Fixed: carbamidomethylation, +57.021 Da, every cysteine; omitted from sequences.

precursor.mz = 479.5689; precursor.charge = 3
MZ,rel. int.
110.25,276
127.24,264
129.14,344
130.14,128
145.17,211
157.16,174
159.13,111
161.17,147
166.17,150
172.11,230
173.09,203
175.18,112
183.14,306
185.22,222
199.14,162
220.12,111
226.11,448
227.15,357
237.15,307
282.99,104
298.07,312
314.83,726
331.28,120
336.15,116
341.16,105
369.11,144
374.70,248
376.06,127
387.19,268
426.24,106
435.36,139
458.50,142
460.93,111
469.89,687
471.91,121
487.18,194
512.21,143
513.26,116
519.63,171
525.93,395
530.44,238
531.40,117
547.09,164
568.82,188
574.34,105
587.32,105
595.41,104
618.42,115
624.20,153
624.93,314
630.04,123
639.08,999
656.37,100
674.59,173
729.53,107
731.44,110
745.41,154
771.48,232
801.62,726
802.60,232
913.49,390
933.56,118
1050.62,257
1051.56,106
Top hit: ALREWDAAHPEAA
Match confidence: firm, 99%
Not ruled out: n/a
Formula: C63H93N19O20
Theoretical neutral mass: 1435.6844 Da
Error: +0.3 ppm
Explained intensity: 32%
Bond coverage: 9 of 12
Protein: Isoleucine--tRNA ligase (ileS, A0AAX3WNY5)
Residues: 979-991
Species: Methylorubrum extorquens
Order not shown by the fragments: A1-L2, E4-W5
Annotation: 110.25 (immonium H), 157.16 (a2), 159.13 (immonium W), 161.17 (y2), 185.22 (b2), 298.07 (y6(2+)), 341.16 (b3), 387.19 (y4), 525.93 (b9(2+)), 574.34 (b10(2+)), 595.41 (y6), 630.04 (b11-H2O(2+)), 639.08 (b11(2+)), 656.37 (b5), 674.59 (b12(2+) or y12-H2O(2+)), 771.48 (b6), 913.49 (b8), 1050.62 (b9), 1051.56 (b9+i)

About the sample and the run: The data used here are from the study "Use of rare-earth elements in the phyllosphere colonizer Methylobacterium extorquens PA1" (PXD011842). Sample species: Methylorubrum extorquens PA1. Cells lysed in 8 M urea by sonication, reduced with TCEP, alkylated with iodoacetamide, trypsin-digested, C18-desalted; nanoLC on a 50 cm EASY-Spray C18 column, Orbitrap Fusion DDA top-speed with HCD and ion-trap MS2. Experimental condition: strain: PA1; material: bacterial cells. Protein cleavage by trypsin. Spectra from Orbitrap Fusion, fragmentation method HCD. Fragment masses are of low resolution, good to about 0.5 m/z.